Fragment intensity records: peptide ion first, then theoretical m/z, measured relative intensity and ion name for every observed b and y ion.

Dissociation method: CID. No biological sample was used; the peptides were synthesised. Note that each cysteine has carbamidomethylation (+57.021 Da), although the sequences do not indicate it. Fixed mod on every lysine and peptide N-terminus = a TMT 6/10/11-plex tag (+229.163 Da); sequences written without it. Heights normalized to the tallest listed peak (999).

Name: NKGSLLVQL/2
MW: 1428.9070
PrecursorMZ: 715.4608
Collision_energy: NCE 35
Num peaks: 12
260.16 20 y2
359.23 10 y3
423.27 40 b4(2+)
479.81 170 b5(2+)
536.35 579 b6(2+)
585.40 809 y5
649.91 999 b8(2+)
845.52 20 b4
958.61 40 b5
1071.69 110 b6
1086.71 10 y8
1170.76 180 b7

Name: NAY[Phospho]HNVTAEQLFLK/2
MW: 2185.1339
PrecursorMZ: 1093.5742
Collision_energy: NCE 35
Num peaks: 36
344.21 70 b1
376.28 310 y1
415.25 60 b2
489.36 180 y2
589.85 10 y8(2+)
636.43 230 y3
655.29 10 b9(2+)
658.28 130 b3
696.41 10 y10(2+)
719.32 70 b10(2+)
749.51 140 y4
764.94 30 y11(2+)
775.86 80 b11(2+)
795.34 90 b4
849.40 999 b12(2+)
877.57 220 y5
886.45 30 y12(2+)
905.94 70 b13(2+)
909.38 160 b5
921.97 50 y13(2+)
1006.61 330 y6
1008.45 350 b6
1077.65 280 y7
1109.50 70 b7
1178.70 350 y8
1180.53 50 b8
1277.77 160 y9
1309.58 210 b9
1391.81 130 y10
1437.64 110 b10
1528.87 130 y11
1550.72 130 b11
1697.79 130 b12
1771.90 40 y12
1810.87 140 b13
1842.94 70 y13

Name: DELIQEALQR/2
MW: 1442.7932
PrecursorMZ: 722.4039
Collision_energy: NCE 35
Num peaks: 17
303.18 50 y2
345.20 559 b1
416.26 60 y3
474.24 759 b2
487.30 979 y4
587.32 959 b3
616.34 210 y5
700.41 979 b4
744.40 410 y6
828.47 589 b5
857.48 509 y7
957.51 999 b6
970.57 699 y8
1028.55 679 b7
1099.61 579 y9
1141.63 340 b8
1269.69 270 b9

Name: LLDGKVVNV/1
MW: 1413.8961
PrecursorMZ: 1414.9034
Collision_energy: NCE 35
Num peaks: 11
456.34 30 b2
571.37 350 b3
628.39 10 b4
787.52 30 y5
844.55 999 y6
959.57 140 y7
985.64 659 b5
1072.66 170 y8
1084.71 829 b6
1183.78 969 b7
1297.82 779 b8

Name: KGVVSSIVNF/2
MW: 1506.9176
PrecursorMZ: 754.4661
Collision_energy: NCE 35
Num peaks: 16
280.13 20 y2
379.20 10 y3
465.31 60 b5(2+)
508.83 210 b6(2+)
565.37 579 b7(2+)
587.43 20 b1
614.91 759 b8(2+)
644.45 20 b2
666.35 10 y6
671.93 999 b9(2+)
743.52 30 b3
842.59 60 b4
929.62 30 b5
1016.65 30 b6
1129.73 70 b7
1228.80 60 b8

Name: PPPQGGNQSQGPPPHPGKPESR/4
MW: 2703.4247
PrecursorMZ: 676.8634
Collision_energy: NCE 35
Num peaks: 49
262.15 50 y2
327.22 20 b1
333.86 20 y7(3+)
379.55 30 y8(3+)
411.90 30 y9(3+)
423.26 20 y5(2+)
444.25 120 y10(3+)
451.77 20 y6(2+)
476.60 290 y11(3+)
488.25 50 y4
495.61 170 y12(3+)
500.29 529 y7(2+)
521.33 40 b3
538.30 230 y13(3+)
567.31 180 y14(3+)
568.82 70 y8(2+)
609.99 140 y15(3+)
617.35 130 y9(2+)
648.01 170 y16(3+)
649.39 789 b4
665.88 260 y10(2+)
667.02 410 y17(3+)
686.02 40 y18(3+)
706.41 110 b5
714.40 689 y11(2+)
739.74 160 b18(3+)
742.91 999 y12(2+)
761.06 20 y20(3+)
763.43 140 b6
772.09 30 b19(3+)
793.41 30 y21(3+)
806.94 300 y13(2+)
815.10 130 b20(3+)
844.11 110 b21(3+)
845.50 50 y5
850.46 599 y14(2+)
853.43 320 b15(2+)
877.47 160 b7
902.53 30 y6
914.49 90 y15(2+)
930.47 20 b17(2+)
971.51 20 y16(2+)
999.58 90 y7
1000.02 20 y17(2+)
1005.53 60 b8
1028.53 20 y18(2+)
1092.56 30 b9
1220.62 20 b10
1277.64 50 b11

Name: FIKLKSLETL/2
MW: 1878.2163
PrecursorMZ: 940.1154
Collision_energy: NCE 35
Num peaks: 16
377.24 40 b1
490.32 30 b2
659.46 230 b5(2+)
695.46 30 y8(2+)
702.98 160 b6(2+)
752.00 50 y9(2+)
759.52 240 b7(2+)
824.04 999 b8(2+)
847.58 100 b3
874.57 220 b9(2+)
919.57 80 y6
960.66 50 b4
1032.65 80 y7
1317.92 10 b5
1389.91 70 y8
1502.99 50 y9

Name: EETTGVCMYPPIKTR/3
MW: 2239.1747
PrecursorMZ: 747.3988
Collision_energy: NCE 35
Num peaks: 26
317.22 30 y3(2+)
359.21 50 b1
422.28 70 y5(2+)
470.81 460 y6(2+)
488.26 100 b2
552.34 180 y7(2+)
589.30 70 b3
617.86 70 y8(2+)
633.42 50 y3
690.35 110 b4
697.88 200 y9(2+)
775.92 60 y11(2+)
826.45 90 y12(2+)
843.56 280 y5
846.44 410 b6
876.97 30 y13(2+)
940.61 999 y6
941.49 869 y14(2+)
983.01 20 b13(2+)
1006.47 350 b7
1033.54 200 b14(2+)
1103.68 70 y7
1137.51 220 b8
1234.72 30 y8
1300.58 170 b9
1394.75 30 y9

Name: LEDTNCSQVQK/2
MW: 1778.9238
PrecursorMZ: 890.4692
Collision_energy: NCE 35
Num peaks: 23
343.25 110 b1
376.28 240 y1
472.30 210 b2
489.77 10 y6(2+)
504.33 240 y2
587.32 999 b3
603.40 180 y3
654.82 10 y9(2+)
688.37 90 b4
719.35 20 y10(2+)
731.46 60 y4
802.41 160 b5
818.49 150 y5
962.45 90 b6
978.52 130 y6
1049.48 50 b7
1092.57 140 y7
1177.54 180 b8
1193.61 929 y8
1276.60 240 b9
1308.64 210 y9
1404.66 230 b10
1437.68 190 y10

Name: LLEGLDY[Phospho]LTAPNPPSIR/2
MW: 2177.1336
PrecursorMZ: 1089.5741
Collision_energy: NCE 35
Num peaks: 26
343.25 70 b1
456.34 120 b2
472.29 30 y4
569.34 470 y5
585.38 250 b3
642.40 90 b4
683.38 20 y6
755.49 110 b5
780.44 999 y7
851.47 260 y8
870.51 480 b6
952.52 190 y9
1065.61 80 y10
1113.54 100 b7
1226.63 200 b8
1308.63 320 y11
1327.67 90 b9
1398.71 270 b10
1423.66 100 y12
1495.76 30 b11
1536.75 40 y13
1593.77 240 y14
1609.81 230 b12
1706.86 10 b13
1722.81 20 y15
1835.89 80 y16

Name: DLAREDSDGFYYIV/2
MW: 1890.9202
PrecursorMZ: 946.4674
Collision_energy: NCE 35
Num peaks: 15
345.20 30 b1
557.30 20 y4
566.28 180 b8(2+)
594.79 20 b9(2+)
668.32 70 b10(2+)
749.85 430 b11(2+)
814.46 10 b5
831.39 999 b12(2+)
887.93 599 b13(2+)
929.49 80 b6
1131.55 120 b8
1335.64 40 b10
1498.70 50 b11
1547.74 30 y13
1661.76 30 b12

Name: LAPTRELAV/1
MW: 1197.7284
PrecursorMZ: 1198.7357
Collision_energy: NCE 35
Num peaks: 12
343.25 100 b1
414.29 519 b2
511.34 20 b3
587.35 100 y5
612.39 110 b4
688.40 40 y6
768.49 490 b5
785.45 400 y7
856.49 270 y8
897.54 519 b6
1010.62 310 b7
1081.66 999 b8

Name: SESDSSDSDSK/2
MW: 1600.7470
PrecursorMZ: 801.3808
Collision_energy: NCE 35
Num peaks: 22
317.20 40 b1
376.28 90 y1
390.70 10 y5(2+)
446.24 140 b2
463.31 999 y2
533.28 70 b3
578.33 30 y3
643.28 20 y10(2+)
648.30 889 b4
665.37 719 y4
735.34 160 b5
780.39 100 y5
822.37 10 b6
867.43 40 y6
937.39 799 b7
954.46 729 y7
1024.43 40 b8
1069.48 30 y8
1139.45 869 b9
1156.52 150 y9
1226.49 20 b10
1285.56 50 y10